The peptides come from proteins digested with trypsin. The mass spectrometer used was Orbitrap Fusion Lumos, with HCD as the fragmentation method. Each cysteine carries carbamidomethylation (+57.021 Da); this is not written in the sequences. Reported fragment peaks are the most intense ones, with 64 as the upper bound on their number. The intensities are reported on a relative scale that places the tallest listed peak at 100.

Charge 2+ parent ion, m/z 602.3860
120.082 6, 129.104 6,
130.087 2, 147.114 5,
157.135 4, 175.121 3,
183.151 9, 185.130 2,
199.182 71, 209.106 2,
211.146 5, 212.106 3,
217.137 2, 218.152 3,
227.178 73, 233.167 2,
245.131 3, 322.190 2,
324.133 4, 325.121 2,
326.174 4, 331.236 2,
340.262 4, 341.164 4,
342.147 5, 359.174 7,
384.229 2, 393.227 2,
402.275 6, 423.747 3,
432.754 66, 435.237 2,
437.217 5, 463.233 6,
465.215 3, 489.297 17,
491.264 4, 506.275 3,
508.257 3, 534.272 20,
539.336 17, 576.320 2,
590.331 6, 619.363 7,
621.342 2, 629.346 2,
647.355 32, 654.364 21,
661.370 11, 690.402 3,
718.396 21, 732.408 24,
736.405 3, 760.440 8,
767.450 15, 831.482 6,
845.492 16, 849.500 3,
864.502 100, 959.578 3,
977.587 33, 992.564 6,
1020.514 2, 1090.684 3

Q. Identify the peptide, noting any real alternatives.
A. IILPIDHALAK
Confidence: 0.90
Not ruled out: none

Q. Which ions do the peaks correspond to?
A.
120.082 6 n/a, 129.104 6 y1-H2O,
130.087 2 y1-NH3, 147.114 5 y1,
157.135 4 AL-CO internal, 175.121 3 n/a,
183.151 9 LP-CO internal, 185.130 2 AL internal,
199.182 71 a2, 209.106 2 HA internal,
211.146 5 LP internal, 212.106 3 n/a,
217.137 2 n/a, 218.152 3 y2,
227.178 73 b2, 233.167 2 n/a,
245.131 3 n/a, 322.190 2 HAL internal,
324.133 4 DHA internal, 325.121 2 n/a,
326.174 4 PID internal, 331.236 2 y3,
340.262 4 b3, 341.164 4 n/a,
342.147 5 n/a, 359.174 7 n/a,
384.229 2 y7++, 393.227 2 HALA internal,
402.275 6 y4, 423.747 3 y8-H2O++,
432.754 66 y8++, 435.237 2 n/a,
437.217 5 IDHA internal, 463.233 6 PIDH internal,
465.215 3 n/a, 489.297 17 y9++,
491.264 4 n/a, 506.275 3 n/a,
508.257 3 n/a, 534.272 20 PIDHA internal,
539.336 17 y5, 576.320 2 n/a,
590.331 6 n/a, 619.363 7 n/a,
621.342 2 n/a, 629.346 2 n/a,
647.355 32 PIDHAL internal, 654.364 21 y6,
661.370 11 n/a, 690.402 3 n/a,
718.396 21 n/a, 732.408 24 n/a,
736.405 3 n/a, 760.440 8 n/a,
767.450 15 y7, 831.482 6 n/a,
845.492 16 n/a, 849.500 3 n/a,
864.502 100 y8, 959.578 3 y9-H2O,
977.587 33 y9, 992.564 6 n/a,
1020.514 2 n/a, 1090.684 3 n/a

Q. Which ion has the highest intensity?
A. At m/z 864.502: y8, corresponding to the last 8 residues (PIDHALAK), charge 1+.

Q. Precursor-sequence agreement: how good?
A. m/z calculated: 602.3766. Resulting error: +15.6 ppm.

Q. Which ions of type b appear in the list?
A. b2 and b3.